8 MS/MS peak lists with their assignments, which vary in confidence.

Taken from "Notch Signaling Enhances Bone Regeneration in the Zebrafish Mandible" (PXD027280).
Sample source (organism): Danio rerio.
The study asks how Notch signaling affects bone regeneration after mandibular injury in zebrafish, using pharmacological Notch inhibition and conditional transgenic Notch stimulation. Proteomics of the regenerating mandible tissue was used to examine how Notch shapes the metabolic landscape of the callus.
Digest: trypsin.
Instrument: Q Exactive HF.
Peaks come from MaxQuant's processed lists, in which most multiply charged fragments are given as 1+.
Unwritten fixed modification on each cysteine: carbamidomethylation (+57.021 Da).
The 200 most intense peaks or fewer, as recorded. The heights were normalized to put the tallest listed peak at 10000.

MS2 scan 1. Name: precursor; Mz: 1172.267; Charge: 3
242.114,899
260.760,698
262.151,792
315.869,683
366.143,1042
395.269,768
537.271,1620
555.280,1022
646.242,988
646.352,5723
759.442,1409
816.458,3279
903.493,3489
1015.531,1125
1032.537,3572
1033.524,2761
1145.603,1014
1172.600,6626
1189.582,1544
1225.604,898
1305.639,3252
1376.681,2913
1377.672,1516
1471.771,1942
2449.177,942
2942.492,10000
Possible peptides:
* ASTLEAPILAVAPHSSFFDAIACIESGLPSTVSR [0.90]
Modifications: only the fixed ones
From protein: Lysophosphatidylcholine acyltransferase 2 (lpcat2, Q502J0)
Organism: Danio rerio
Fragment assignments: 262.15 -> y2; 646.35 -> y6; 759.44 -> y7; 816.46 -> y8; 903.49 -> y9; 1032.54 -> y10; 1145.60 -> y11; 1305.64 -> y12; 1376.68 -> y13; 1189.58 -> y22²⁺; 2449.18 -> y23; 2942.49 -> y28; 1471.77 -> y28²⁺; 242.11 -> b3-H2O; 555.28 -> b6-H2O; 1377.67 -> y13+i

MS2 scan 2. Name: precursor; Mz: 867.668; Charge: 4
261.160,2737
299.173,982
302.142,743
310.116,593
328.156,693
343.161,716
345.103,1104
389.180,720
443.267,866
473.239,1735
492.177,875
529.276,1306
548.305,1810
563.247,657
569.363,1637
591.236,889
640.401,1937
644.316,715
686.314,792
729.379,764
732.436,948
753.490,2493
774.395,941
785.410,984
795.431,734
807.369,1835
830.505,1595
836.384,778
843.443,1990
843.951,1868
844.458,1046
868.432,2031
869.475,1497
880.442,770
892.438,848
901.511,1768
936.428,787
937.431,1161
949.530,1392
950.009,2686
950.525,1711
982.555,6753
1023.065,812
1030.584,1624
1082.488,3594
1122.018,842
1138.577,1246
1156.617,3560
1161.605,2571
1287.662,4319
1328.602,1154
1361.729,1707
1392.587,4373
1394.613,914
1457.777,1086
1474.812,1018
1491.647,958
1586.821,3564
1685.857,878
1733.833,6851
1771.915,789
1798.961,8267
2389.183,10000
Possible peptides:
* KVEIVAINDPFIDLDYMVYM(ox)FQYDSTHGK [0.90]
Modifications: oxidation on M20
From protein: Glyceraldehyde-3-phosphate dehydrogenase (gapdh, Q5XJ10)
Organism: Danio rerio
Fragment assignments: 529.28 -> y5; 807.37 -> y7; 1082.49 -> y9; 1392.59 -> y11; 1491.65 -> y12; 569.36 -> b5; 640.40 -> b6; 753.49 -> b7; 982.56 -> b9; 299.17 -> int AIN; 343.16 -> int IND; 473.24 -> int DPFI

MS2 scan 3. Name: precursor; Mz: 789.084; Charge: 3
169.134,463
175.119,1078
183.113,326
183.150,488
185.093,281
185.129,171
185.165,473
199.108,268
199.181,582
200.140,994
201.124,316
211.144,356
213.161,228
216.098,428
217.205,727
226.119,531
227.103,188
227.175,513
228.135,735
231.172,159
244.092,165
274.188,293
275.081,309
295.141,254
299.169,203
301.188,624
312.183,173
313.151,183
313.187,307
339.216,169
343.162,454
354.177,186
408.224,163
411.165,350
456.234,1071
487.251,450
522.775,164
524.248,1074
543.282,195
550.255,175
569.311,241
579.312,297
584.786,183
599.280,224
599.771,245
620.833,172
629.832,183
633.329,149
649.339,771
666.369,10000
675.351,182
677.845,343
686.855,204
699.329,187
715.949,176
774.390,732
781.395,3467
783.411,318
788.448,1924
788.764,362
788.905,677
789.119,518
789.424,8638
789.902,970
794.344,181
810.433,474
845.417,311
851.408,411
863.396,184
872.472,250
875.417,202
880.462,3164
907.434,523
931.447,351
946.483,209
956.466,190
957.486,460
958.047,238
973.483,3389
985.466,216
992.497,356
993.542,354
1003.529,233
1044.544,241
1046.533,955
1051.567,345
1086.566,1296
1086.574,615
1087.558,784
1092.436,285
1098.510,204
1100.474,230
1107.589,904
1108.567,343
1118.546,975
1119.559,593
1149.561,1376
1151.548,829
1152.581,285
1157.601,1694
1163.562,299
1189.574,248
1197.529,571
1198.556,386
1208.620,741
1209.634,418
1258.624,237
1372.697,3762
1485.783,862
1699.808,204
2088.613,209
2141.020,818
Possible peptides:
* (pyro)-QGQNLLHAQLATGGIVDPIGSHR [0.99]
Modifications: cyclisation to pyroglutamate on the N-terminus
From protein: Epiplakin isoform X1 (eppk1, A0AC58HX54)
Organism: Danio rerio
Fragment assignments: 175.12 -> y1; 312.18 -> y2; 456.23 -> y4; 569.31 -> y5; 666.37 -> y6; 781.40 -> y7; 880.46 -> y8; 993.54 -> y9; 1107.59 -> y11; 1208.62 -> y12; 411.17 -> b4; 524.25 -> b5; 774.39 -> b7; 845.42 -> b8; 973.48 -> b9; 487.25 -> b9²⁺; 1086.57 -> b10; 1157.60 -> b11; 579.31 -> b11²⁺; 629.83 -> b12²⁺; 1372.70 -> b14; 686.86 -> b14²⁺; 1485.78 -> b15; 649.34 -> y6-NH3; 956.47 -> b9-NH3; 620.83 -> b12-H2O²⁺; 677.85 -> b14-H2O²⁺; 783.41 -> parent-NH3³⁺; 183.15 -> int PI-CO; 185.13 -> int LA; 185.17 -> int IV-CO; 199.18 -> int LL-CO; 200.14 -> int NL-CO; 211.14 -> int PI; 213.16 -> int IV; 216.10 -> int TGG; 227.18 -> int LL; 228.14 -> int NL; 313.19 -> int AQL

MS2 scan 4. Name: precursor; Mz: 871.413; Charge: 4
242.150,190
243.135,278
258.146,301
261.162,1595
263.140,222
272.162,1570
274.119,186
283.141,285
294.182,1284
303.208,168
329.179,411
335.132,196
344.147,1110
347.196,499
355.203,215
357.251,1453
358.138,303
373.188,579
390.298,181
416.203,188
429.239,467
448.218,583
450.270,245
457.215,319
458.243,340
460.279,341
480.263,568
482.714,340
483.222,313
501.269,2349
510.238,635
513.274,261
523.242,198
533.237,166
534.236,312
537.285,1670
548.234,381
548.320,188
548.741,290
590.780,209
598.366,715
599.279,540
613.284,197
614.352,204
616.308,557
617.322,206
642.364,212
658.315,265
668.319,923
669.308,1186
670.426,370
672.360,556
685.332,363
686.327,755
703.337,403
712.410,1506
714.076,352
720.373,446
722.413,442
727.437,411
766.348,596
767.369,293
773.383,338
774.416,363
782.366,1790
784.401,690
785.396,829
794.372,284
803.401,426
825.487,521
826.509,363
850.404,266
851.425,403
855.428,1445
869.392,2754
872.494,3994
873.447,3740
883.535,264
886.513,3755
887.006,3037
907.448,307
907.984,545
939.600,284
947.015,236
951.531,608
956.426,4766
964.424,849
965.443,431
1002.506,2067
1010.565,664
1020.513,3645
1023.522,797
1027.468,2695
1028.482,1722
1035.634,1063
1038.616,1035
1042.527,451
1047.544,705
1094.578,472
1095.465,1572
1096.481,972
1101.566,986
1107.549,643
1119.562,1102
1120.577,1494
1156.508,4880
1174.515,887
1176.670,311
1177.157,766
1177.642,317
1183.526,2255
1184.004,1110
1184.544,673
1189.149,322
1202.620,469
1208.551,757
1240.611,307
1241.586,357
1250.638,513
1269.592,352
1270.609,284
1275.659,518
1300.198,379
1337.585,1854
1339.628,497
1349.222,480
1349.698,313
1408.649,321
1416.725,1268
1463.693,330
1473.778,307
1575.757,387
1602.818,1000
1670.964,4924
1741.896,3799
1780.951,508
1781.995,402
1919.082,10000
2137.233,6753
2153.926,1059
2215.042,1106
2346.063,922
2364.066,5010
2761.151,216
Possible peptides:
* IGYNPASVAFVPISGWHGDNMLEASSNMGWFK [0.99]
Modifications: none
From protein: Elongation factor 1-alpha (eef1a, Q92005)
Organism: Danio rerio
Fragment assignments: 294.18 -> y2; 480.26 -> y3; 537.29 -> y4; 668.32 -> y5; 782.37 -> y6; 869.39 -> y7; 956.43 -> y8; 1027.47 -> y9; 1156.51 -> y10; 1269.59 -> y11; 2153.93 -> y19; 2364.07 -> y21; 448.22 -> b4; 616.31 -> b6; 703.34 -> b7; 873.45 -> b9; 1020.51 -> b10; 1119.56 -> b11; 1416.73 -> b14; 1473.78 -> b15; 2346.06 -> y21-H2O; 599.28 -> b6-NH3; 685.33 -> b7-H2O; 686.33 -> b7-NH3; 784.40 -> b8-H2O; 785.40 -> b8-NH3; 855.43 -> b9-H2O; 1002.51 -> b10-H2O; 1101.57 -> b11-H2O; 258.15 -> int ASV; 283.14 -> int NPA; 329.18 -> int ASVA; 335.13 -> int GYN

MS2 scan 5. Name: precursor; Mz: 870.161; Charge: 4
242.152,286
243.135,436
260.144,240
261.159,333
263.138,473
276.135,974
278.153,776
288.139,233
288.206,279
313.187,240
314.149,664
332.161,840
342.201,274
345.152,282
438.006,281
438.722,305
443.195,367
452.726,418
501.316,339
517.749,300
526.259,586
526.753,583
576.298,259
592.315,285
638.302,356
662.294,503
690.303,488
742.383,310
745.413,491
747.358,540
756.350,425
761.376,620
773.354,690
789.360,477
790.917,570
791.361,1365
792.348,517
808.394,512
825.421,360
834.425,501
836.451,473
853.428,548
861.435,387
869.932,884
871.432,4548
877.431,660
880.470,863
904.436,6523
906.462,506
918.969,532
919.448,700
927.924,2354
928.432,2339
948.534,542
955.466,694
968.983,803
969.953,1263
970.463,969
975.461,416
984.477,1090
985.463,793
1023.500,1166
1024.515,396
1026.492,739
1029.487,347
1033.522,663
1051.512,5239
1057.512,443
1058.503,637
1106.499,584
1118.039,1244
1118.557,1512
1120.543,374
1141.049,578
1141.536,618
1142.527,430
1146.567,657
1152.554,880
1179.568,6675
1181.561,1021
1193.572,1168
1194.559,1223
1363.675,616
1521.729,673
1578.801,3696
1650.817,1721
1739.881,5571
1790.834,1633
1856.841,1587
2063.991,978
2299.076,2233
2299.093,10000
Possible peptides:
* FRCPETLFQPSFIGM(ox)ESAGIHETAYNSIMK [0.75]
* FRCPETLFQPSFIGM(ox)ESAGIHETTYNGIMK [0.10]
More than one sequence is compatible with the scan.
Fragment assignments (top candidate): 278.15 -> y2; 592.32 -> y5; 1193.57 -> y10; 1363.68 -> y12; 1521.73 -> y14; 761.38 -> y14²⁺; 1650.82 -> y15; 927.92 -> y17²⁺; 984.48 -> y18²⁺; 2299.08 -> y21; 690.30 -> b5; 791.36 -> b6; 904.44 -> b7; 452.73 -> b7²⁺; 1051.51 -> b8; 526.26 -> b8²⁺; 1179.57 -> b9; 260.14 -> y2-H2O; 808.39 -> y7-H2O; 975.46 -> y18-H2O²⁺; 1141.05 -> y21-H2O²⁺; 1141.54 -> y21-NH3²⁺; 773.35 -> b6-H2O; 517.75 -> b8-NH3²⁺; 747.36 -> b12-NH3²⁺; 969.95 -> b16-H2O²⁺; 242.15 -> int AGI; 314.15 -> int PSF-H2O; 332.16 -> int PSF; 928.43 -> y17²⁺+i; 970.46 -> b16-H2O²⁺+i

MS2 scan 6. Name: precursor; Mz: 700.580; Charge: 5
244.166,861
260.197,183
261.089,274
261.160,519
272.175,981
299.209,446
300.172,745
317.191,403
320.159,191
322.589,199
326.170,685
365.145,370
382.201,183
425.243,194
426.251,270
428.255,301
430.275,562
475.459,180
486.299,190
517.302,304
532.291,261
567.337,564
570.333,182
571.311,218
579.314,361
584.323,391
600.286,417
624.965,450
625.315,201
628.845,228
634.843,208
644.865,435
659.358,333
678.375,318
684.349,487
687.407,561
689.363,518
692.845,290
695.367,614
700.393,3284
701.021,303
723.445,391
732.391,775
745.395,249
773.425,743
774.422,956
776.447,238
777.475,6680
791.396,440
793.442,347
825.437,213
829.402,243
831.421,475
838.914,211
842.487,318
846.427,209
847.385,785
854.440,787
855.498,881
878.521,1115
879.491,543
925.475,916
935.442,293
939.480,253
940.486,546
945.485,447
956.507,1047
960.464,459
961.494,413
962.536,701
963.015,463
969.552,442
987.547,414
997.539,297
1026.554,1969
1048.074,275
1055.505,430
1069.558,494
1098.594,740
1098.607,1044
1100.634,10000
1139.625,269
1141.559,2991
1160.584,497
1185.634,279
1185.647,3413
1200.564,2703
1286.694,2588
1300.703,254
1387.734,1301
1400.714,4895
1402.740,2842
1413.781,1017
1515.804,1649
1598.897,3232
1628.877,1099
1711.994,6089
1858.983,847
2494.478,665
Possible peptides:
* LGKPDIVQQLLQHGALPDSTTTSGYTPLHLAAR [0.99]
Modifications: none
From protein: Ankyrin-3 isoform X1 (ank3b, A0AC58GX00)
Organism: Danio rerio
Fragment assignments: 317.19 -> y3; 430.28 -> y4; 567.34 -> y5; 777.48 -> y7; 878.52 -> y8; 1098.61 -> y10; 1185.63 -> y11; 1286.69 -> y12; 1387.73 -> y13; 299.21 -> b3; 723.45 -> b7; 426.25 -> b8²⁺; 1598.90 -> b15; 1711.99 -> b16; 962.54 -> b18²⁺; 940.49 -> b27³⁺; 300.17 -> y3-NH3; 584.32 -> y11-H2O²⁺; 634.84 -> y12-H2O²⁺; 997.54 -> b19-NH3²⁺; 1048.07 -> b20-NH3²⁺; 1098.59 -> b21-NH3²⁺; 326.17 -> int PDI

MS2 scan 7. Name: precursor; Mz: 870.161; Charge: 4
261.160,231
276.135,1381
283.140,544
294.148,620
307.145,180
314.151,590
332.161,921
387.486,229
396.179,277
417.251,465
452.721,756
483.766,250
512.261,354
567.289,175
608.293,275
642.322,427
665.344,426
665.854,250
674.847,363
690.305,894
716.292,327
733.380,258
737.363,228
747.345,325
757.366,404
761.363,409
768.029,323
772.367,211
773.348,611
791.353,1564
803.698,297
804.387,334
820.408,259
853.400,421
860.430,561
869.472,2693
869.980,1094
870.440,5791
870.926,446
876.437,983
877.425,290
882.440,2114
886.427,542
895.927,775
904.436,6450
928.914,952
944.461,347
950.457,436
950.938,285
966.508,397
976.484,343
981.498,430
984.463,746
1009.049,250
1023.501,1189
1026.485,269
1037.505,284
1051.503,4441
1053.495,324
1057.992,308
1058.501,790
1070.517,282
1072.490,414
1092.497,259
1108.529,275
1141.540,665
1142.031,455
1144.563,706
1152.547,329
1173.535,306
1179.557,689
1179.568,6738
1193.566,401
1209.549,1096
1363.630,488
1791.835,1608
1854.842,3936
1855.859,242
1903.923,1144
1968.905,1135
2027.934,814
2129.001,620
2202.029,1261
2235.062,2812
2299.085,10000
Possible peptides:
* FRCPETLFQPSFIGMESAGIHETAYNSIM(ox)K [0.50]
* FRCPETLFQPSFIGMESAGIHETTYNGIM(ox)K [0.40]
More than one sequence is compatible with the scan.
Fragment assignments (top candidate): 294.15 -> y2; 1072.49 -> y9; 1209.55 -> y10; 1854.84 -> y17; 984.46 -> y18²⁺; 1057.99 -> y19²⁺; 2202.03 -> y20; 2299.09 -> y21; 690.31 -> b5; 791.35 -> b6; 396.18 -> b6²⁺; 904.44 -> b7; 452.72 -> b7²⁺; 1051.50 -> b8; 1179.56 -> b9; 1363.63 -> b11; 2027.93 -> b17; 1903.92 -> y18-CH4SO; 1092.50 -> y20-H2O²⁺; 2235.06 -> y21-CH4SO; 1141.54 -> y21-NH3²⁺; 773.35 -> b6-H2O; 886.43 -> b7-H2O; 747.35 -> b12-NH3²⁺; 876.44 -> a7; 261.16 -> int LF; 276.14 -> int FQ; 314.15 -> int PSF-H2O; 332.16 -> int PSF; 1855.86 -> y17+i

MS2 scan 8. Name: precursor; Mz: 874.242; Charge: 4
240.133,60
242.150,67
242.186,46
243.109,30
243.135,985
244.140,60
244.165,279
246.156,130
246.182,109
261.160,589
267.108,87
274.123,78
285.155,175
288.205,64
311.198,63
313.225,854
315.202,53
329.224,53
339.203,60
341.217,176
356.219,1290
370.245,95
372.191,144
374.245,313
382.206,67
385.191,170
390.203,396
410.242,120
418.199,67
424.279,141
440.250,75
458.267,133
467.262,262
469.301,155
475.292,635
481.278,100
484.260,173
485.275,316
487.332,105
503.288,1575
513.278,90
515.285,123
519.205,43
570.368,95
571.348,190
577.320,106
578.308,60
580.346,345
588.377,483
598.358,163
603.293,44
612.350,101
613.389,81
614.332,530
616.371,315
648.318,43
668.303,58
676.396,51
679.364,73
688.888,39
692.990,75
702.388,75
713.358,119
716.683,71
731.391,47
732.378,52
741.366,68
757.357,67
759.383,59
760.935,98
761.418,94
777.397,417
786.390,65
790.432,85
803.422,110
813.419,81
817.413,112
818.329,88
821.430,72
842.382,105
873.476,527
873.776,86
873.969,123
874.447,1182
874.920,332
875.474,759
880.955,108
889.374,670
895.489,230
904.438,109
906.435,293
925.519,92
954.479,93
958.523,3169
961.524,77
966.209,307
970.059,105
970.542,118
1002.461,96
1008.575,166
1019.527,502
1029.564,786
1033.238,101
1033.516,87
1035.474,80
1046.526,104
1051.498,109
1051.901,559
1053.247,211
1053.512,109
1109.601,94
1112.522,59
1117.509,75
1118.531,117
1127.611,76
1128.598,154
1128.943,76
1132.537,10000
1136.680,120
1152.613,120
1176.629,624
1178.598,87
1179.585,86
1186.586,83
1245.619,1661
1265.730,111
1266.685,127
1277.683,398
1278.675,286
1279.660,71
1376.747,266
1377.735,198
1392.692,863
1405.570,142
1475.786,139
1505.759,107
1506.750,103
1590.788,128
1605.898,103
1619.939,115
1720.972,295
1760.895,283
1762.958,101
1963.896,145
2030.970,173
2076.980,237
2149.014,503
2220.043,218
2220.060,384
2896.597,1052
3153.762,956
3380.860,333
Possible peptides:
* IGGIGTVPVGRVETGVLKPGMVVTFAPANVTTEVK [0.90]
Modifications: none
From protein: Elongation factor 1-alpha (eef1a, Q92005)
Organism: Danio rerio
Fragment assignments: 246.18 -> y2; 577.32 -> y5; 676.40 -> y6; 790.43 -> y7; 958.52 -> y9; 1029.56 -> y10; 515.29 -> y10²⁺; 1176.63 -> y11; 1277.68 -> y12; 1376.75 -> y13; 688.89 -> y13²⁺; 1475.79 -> y14; 1760.90 -> y17; 880.96 -> y17²⁺; 2896.60 -> y28; 966.21 -> y28³⁺; 3153.76 -> y31; 1051.90 -> y31³⁺; 3380.86 -> y34; 1127.61 -> y34³⁺; 341.22 -> b4; 598.36 -> b7; 458.27 -> y4-H2O; 481.28 -> b6-H2O; 580.35 -> b7-H2O; 313.23 -> a4; 240.13 -> int APA; 285.16 -> int ANV; 385.19 -> int PGMV; 484.26 -> int PGMVV